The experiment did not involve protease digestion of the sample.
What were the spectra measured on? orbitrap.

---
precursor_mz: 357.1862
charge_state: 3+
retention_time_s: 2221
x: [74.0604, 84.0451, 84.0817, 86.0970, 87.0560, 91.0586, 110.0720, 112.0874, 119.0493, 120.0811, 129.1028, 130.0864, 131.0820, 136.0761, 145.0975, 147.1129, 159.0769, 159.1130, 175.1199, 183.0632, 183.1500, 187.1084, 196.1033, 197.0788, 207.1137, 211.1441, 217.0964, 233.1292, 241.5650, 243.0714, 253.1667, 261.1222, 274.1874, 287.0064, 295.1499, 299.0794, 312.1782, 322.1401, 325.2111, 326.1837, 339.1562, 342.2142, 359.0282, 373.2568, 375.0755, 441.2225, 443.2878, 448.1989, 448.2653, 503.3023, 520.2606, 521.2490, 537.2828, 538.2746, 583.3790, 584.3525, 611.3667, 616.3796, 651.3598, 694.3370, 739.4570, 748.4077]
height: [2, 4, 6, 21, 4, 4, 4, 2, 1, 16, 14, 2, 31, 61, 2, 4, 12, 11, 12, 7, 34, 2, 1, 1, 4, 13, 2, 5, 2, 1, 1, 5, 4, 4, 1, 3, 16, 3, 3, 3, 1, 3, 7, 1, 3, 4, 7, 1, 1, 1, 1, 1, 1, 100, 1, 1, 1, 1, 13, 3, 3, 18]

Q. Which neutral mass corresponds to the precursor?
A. With 1.00728 as the proton mass, (m/z − 1.00728) × 3 = 1068.537 Da.

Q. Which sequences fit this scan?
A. SAYPLPEHR - 0.99

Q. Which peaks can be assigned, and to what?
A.
84.0451: immonium E-H2O
86.0970: immonium L/I
110.0720: immonium H
112.0874: immonium R-NH3
131.0820: a2
136.0761: immonium Y
159.0769: b2
175.1199: y1
183.1500: int PL-CO
211.1441: int PL
233.1292: int YP-CO
261.1222: int YP
295.1499: y2-NH3
312.1782: y2
322.1401: b3
326.1837: y5 2+
441.2225: y3
520.2606: y4-H2O
521.2490: y4-NH3
538.2746: y4
651.3598: y5
748.4077: y6

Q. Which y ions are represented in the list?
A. y1, y2, y3, y4, y5 and y6.